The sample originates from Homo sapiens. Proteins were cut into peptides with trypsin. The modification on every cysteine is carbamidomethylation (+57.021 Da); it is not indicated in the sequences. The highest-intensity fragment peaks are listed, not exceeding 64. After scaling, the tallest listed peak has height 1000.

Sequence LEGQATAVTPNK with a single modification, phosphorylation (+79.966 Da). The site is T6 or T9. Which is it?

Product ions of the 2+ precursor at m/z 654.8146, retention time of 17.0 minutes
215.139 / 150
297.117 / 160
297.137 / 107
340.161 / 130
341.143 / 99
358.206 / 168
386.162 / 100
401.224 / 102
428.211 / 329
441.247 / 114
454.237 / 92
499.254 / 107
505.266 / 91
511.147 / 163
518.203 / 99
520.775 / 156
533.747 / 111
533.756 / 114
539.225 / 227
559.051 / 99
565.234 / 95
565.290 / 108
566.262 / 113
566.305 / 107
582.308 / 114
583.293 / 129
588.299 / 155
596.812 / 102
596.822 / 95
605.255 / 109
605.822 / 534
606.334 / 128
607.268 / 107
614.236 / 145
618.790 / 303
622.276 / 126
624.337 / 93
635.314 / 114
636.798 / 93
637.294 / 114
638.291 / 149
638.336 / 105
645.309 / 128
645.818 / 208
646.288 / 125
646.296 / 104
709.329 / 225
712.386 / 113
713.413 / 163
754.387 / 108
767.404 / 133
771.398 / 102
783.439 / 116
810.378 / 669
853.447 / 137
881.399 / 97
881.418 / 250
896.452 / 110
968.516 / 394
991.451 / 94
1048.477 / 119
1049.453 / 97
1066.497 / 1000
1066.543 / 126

A fit to y(4) at 539.225, y(5) at 638.291 and y(6) at 709.329 is obtained with T9 and not with T6. The peptide is LEGQATAVT(+79.97)PNK; the site is T9.

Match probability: 0.99
Fragment matches: 1066.497 y(10), 810.378 y(7), 605.822 precursor-98^2, 968.516 y(10)-98, 428.211 b(4), 881.418 y(8), 539.225 y(4), 709.329 y(6), 645.818 precursor-18^2, 358.206 y(3), 215.139 a(2), 638.291 y(5), 853.447 b(9)-98, 1048.477 b(10), 783.439 y(8)-98, 441.247 y(4)-98, 712.386 y(7)-98, 533.747 y(10)^2, 499.254 b(5), 646.296 precursor-17^2, 1049.453 y(10)-17, 991.451 y(9)-18